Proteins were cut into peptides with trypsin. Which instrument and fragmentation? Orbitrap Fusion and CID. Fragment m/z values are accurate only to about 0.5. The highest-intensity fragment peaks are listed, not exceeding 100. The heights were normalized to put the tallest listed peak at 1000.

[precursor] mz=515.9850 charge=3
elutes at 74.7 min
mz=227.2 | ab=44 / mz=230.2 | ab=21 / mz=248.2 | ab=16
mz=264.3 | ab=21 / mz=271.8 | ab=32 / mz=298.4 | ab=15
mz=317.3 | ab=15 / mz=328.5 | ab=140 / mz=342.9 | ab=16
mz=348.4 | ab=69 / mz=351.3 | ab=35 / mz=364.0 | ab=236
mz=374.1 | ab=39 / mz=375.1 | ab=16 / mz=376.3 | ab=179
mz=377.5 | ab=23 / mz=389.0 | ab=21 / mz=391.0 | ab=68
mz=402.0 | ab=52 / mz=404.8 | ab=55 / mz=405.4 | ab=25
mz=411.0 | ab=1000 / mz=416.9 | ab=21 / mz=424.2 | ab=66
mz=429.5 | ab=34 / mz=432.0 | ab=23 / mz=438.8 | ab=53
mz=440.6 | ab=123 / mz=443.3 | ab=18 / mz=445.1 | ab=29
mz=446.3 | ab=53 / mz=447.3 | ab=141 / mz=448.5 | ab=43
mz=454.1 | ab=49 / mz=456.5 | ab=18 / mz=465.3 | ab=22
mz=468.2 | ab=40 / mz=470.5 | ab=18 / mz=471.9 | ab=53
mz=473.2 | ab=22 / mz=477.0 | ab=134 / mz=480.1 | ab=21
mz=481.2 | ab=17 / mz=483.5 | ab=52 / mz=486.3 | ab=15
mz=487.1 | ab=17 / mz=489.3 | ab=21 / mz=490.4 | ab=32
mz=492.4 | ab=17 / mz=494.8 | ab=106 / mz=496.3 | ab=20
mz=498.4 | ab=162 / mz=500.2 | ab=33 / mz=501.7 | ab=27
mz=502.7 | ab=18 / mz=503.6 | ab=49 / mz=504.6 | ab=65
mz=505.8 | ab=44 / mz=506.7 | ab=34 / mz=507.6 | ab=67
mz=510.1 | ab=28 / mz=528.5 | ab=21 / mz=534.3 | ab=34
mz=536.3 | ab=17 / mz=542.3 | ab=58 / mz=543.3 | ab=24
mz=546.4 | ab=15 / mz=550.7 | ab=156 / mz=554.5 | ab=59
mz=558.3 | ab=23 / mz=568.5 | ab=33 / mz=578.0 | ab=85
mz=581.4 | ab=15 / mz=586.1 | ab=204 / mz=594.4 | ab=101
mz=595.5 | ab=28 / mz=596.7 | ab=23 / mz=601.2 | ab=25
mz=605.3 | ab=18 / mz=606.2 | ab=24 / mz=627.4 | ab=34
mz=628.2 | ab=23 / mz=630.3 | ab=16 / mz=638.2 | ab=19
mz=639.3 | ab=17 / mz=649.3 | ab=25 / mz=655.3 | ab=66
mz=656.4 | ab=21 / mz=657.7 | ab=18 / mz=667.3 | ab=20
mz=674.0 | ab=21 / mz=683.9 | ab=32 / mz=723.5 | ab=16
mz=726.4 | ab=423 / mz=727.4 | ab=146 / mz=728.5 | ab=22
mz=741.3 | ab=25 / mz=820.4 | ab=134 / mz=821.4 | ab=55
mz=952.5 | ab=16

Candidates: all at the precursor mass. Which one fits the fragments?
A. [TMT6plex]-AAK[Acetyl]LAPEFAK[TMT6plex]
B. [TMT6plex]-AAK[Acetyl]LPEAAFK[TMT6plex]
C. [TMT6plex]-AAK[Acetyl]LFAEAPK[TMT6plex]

Option A: [TMT6plex]-AAK[Acetyl]LAPEFAK[TMT6plex]. For the b and y ions, the match counts are 18 for A, 11 for B and 11 for C.

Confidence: high, 99%
Ions assigned:
ion	m/z
y1 +K[TMT6plex]	376.3
y2 +A	447.3
y3 +F	594.4
y5 +PE	820.4
y5^2+	411.0
b3 +[TMT6plex]-AAK[Acetyl]	542.3
b4 +L	655.3
b4^2+	328.5
b5 +A	726.4
b5^2+	364.0
b7^2+ +PE	477.0
b8^2+ +F	550.7
b9^2+ +A	586.1
y1 isotope	377.5
y2 isotope	448.5
b3 isotope	543.3
y3 isotope	595.5
b4 isotope	656.4
b5 isotope	727.4
y5 isotope	821.4